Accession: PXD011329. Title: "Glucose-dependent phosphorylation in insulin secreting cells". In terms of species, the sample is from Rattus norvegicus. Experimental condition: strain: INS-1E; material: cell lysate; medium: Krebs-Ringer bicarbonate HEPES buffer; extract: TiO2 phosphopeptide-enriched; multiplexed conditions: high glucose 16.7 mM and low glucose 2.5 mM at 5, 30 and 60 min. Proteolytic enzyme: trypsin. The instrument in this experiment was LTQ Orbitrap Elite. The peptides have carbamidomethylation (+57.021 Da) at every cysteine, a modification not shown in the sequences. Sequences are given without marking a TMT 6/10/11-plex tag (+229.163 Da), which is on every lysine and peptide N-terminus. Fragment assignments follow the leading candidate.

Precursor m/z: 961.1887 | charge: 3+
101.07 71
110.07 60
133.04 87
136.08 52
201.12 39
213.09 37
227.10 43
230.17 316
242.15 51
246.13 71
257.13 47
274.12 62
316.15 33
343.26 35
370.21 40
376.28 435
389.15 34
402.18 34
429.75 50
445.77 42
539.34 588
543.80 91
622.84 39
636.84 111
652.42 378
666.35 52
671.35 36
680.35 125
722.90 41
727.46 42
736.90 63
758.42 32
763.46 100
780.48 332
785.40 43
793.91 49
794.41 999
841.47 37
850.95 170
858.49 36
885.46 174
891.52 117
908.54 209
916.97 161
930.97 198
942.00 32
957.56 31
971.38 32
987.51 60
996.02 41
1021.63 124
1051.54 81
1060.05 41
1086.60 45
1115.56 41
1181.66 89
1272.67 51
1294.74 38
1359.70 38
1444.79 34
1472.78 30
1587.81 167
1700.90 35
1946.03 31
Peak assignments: y1 376.28, y2 539.34, y3 652.42, y4 780.48, y5 908.54, y6 1021.63, y7 1181.66, y8 1294.74, b1 343.26, b5 858.49, b5++ 429.75, b6 957.56, b7 1086.60, b7++ 543.80, b9 1272.67, b9++ 636.84, b10 1359.70, b10++ 680.35, b11 1472.78, b11++ 736.90, b12 1587.81, b12++ 794.41, b13 1700.90, b13++ 850.95, b14++ 930.97, b15++ 987.51, b16++ 1051.54, b17++ 1115.56, y4-NH3 763.46, y5-NH3 891.52, b5-NH3 841.47, b10-H2O++ 671.35, b12-H2O++ 785.40, a11 1444.79, int. SL 201.12, int. LQ 242.15, int. LC-CO 246.13, int. QQ 257.13, int. LC 274.12, int. SLD 316.15, int. LQQ 370.21, int. DLC 389.15, int. CLQ 402.18, imm Q 101.07, imm C(cam) 133.04, imm Y 136.08, intact tag 230.17
First choice: ITREEVEGESLDLCLQQLYK (99%)
Modified residues: only the fixed ones
Formula: C120[13C]8H211N29[15N]2O41S
Calculated mass: 2880.5309 Da
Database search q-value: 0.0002
Measured neutral mass: 2880.544 Da